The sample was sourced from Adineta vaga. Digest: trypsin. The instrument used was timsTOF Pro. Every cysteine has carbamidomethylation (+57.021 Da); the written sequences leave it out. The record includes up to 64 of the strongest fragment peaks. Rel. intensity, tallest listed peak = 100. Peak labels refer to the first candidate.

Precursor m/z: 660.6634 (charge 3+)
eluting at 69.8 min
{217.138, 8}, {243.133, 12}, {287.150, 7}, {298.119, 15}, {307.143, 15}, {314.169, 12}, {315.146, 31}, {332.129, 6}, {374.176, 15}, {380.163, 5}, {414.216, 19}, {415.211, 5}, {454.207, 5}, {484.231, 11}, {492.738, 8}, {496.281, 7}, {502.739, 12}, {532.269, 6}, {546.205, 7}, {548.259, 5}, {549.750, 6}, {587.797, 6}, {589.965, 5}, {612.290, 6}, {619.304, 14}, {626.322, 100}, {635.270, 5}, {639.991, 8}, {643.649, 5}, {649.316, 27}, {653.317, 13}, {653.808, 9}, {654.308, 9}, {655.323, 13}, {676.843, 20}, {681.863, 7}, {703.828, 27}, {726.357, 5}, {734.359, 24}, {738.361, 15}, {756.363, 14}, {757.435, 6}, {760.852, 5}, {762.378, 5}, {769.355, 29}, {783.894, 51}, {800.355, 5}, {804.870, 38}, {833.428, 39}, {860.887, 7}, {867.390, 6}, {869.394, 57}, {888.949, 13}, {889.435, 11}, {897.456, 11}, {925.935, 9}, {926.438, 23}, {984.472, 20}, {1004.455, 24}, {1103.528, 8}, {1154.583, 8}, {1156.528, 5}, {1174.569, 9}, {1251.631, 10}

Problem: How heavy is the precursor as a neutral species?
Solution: The value is 1978.968 Da, the product of (m/z − 1.00728) and 3.

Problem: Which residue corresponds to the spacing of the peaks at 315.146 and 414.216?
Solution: gap=99.070; residue=valine (V); residue mass=99.068

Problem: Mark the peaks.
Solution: 532.269 y4, 619.304 y5, 756.363 y6, 984.472 y8, 492.738 y8++, 1154.583 y10, 1251.631 y11, 626.322 y11++, 676.843 y12++, 734.359 y13++, 783.894 y14++, 833.428 y15++, 897.456 y16++, 315.146 b2, 414.216 b3, 738.361 y6-H2O, 484.231 y8-NH3++, 888.949 y16-NH3++, 298.119 b2-NH3, 287.150 a2, 243.133 LE internal, 314.169 VVD internal

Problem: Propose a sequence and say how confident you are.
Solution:
* WQVVDTPGILDHSLEDR, near certain
Likely also present: MLEAMTMAVHEGNIFCK (3+), giving 307.143 y2, 374.176 b3, 1004.455 y8, 1103.528 y9, 1174.569 y10